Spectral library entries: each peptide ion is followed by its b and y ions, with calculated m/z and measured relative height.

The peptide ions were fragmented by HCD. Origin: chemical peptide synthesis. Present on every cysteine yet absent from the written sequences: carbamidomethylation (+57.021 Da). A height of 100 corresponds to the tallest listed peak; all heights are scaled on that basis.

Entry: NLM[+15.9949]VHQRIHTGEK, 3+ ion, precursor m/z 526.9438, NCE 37
147.113 64 y1
167.092 12 y3++
228.134 28 b2
276.155 14 y2
286.145 5 y5++
333.177 25 y3
375.170 20 b3
420.738 4 y7++
434.225 59 y4
448.232 5 b7++
474.238 5 b4
484.767 20 y8++
553.297 100 y9++
571.283 31 y5
602.831 84 y10++
676.349 68 y11++
684.367 6 y6
732.891 5 y12++
840.469 18 y7
968.527 27 y8
1105.586 7 y9

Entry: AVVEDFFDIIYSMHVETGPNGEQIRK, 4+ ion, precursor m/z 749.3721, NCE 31
147.113 13 y1
171.113 100 b2
270.181 25 b3
471.262 11 y8++
550.296 10 y10++
614.818 9 y11++
615.969 9 y16+++
664.352 12 y12++
729.700 9 y19+++
732.881 16 y13++
798.402 17 y14++
841.918 25 y15++
844.464 14 y7
923.449 89 y16++
979.991 62 y17++
1036.533 22 y18++
1094.047 56 y19++
1167.581 20 y20++
1298.629 13 y22++

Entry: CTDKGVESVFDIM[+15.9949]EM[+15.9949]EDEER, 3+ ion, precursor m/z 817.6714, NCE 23
175.119 16 y1
304.162 19 y2
433.204 10 y3
439.190 12 b8++
477.179 10 y7++
488.724 21 b9++
505.208 3 b4
548.231 19 y4
550.697 33 y8++
562.258 8 b10++
607.239 35 y9++
619.772 100 b11++
661.297 9 b6
664.753 15 y10++
676.314 31 b12++
677.274 24 y5
738.287 43 y11++
749.831 24 b13++
787.821 3 y12++
790.340 33 b7
814.353 14 b14++
824.309 36 y6
831.337 4 y13++
877.372 19 b8
887.870 9 b15++
952.392 8 b16++
953.352 61 y7
976.440 48 b9
1009.905 8 b17++
1074.426 3 b18++
1100.387 77 y8
1123.509 23 b10
1138.948 7 b19++
1213.471 12 y9
1238.536 41 b11
1328.498 20 y10
1351.620 12 b12
1475.567 8 y11

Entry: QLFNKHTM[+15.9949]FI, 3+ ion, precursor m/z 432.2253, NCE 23
132.102 70 y1
242.150 6 b2
279.170 27 y2
389.218 6 b3
435.235 10 b7++
453.729 8 y7++
508.753 21 b8++
527.253 70 y4
527.263 70 y8++
582.287 100 b9++
583.805 22 y9++
664.312 7 y5
792.407 4 y6

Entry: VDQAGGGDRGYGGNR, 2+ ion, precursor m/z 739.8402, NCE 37
175.119 19 y1
215.103 7 b2
289.162 1 y2
343.161 12 b3
346.183 3 y3
390.199 34 y7++
403.205 8 y4
414.198 1 b4
476.223 1 y9++
504.734 1 y10++
533.245 3 y11++
566.268 1 y5
568.763 3 y12++
585.263 1 b7
623.290 15 y6
632.792 100 y13++
690.306 5 y14++
700.290 1 b8
779.391 3 y7
856.391 4 b9
1076.476 6 b11
1304.561 5 b14

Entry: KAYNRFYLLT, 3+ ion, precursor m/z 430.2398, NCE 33
120.066 100 y1
200.139 3 b2
233.150 6 y2
317.177 4 b5++
363.203 1 b3
390.711 10 b6++
472.243 39 b7++
477.246 1 b4
528.785 28 b8++
585.327 2 b9++
633.347 4 b5
780.415 4 b6
943.478 10 b7
1056.562 9 b8

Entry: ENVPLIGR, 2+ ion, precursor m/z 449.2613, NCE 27
175.119 18 y1
232.140 10 y2
244.093 36 b2
278.184 32 y5++
343.161 7 b3
345.224 7 y3
458.309 9 y4
555.361 100 y5
654.430 6 y6

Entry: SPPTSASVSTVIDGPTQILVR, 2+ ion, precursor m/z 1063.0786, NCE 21
175.119 25 y1
185.092 9 b2
274.187 10 y2
282.145 3 b3
383.193 8 b4
387.271 18 y3
470.225 7 b5
500.355 8 y4
541.262 22 b6
628.294 14 b7
628.414 5 y5
727.362 47 b8
814.394 18 b9
826.515 17 y7
883.536 100 y8
915.442 14 b10
971.036 21 y19++
998.563 62 y9
1014.510 50 b11
1019.563 17 y20++
1111.647 93 y10
1127.594 35 b12
1210.715 22 y11
1242.621 65 b13
1299.643 6 b14
1311.763 16 y12
1398.795 66 y13
1497.864 12 y14
1584.896 24 y15
1625.802 7 b17
1655.933 6 y16
1738.886 8 b18
1742.965 4 y17
1941.065 6 y19
1951.038 6 b20

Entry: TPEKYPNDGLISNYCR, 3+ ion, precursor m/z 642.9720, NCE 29
175.119 4 y1
199.108 5 b2
249.610 1 y3++
306.632 1 y4++
328.150 2 b3
335.150 3 y2
350.148 1 y5++
406.690 6 y6++
415.706 3 b7++
456.245 3 b4
463.232 1 y7++
473.219 3 b8++
498.213 9 y3
501.730 9 b9++
549.256 4 y9++
558.272 11 b10++
612.256 19 y4
614.814 1 b11++
619.309 6 b5
654.804 3 y11++
658.330 1 b12++
699.288 100 y5
736.335 2 y12++
800.383 2 y13++
812.372 52 y6
830.404 2 b7
864.904 2 y14++
913.431 3 y15++
925.456 5 y7
945.431 2 b8
982.477 6 y8
1002.453 12 b9
1097.504 5 y9
1115.537 17 b10
1211.547 1 y10
1228.621 1 b11
1308.600 4 y11
1471.663 1 y12

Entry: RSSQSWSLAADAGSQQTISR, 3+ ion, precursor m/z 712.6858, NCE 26
175.119 20 y1
262.151 53 y2
375.235 9 y3
410.191 5 b7++
459.231 8 b4
466.733 6 b8++
474.249 7 y9++
476.283 22 y4
502.251 58 b9++
537.770 29 b10++
567.281 9 y11++
595.283 29 b11++
604.341 29 y5
630.802 13 b12++
659.313 28 b13++
876.453 100 y8
881.411 10 b17++
932.458 52 b8
947.490 32 y9
1003.496 37 b9
1062.517 48 y10
1074.533 12 b10
1133.555 30 y11
1189.560 24 b11

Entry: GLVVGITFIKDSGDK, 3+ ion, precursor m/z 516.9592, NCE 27
147.113 3 y1
171.113 19 b2
262.140 1 y2
270.181 26 b3
369.250 4 b4
381.703 1 y7++
406.193 10 y4
455.237 2 y8++
505.761 13 y9++
521.220 4 y5
562.303 6 y10++
590.814 90 y11++
640.348 100 y12++
649.315 7 y6
689.882 57 y13++
762.399 7 y7
909.468 7 y8
1010.515 16 y9
1123.599 1 y10
1180.621 5 y11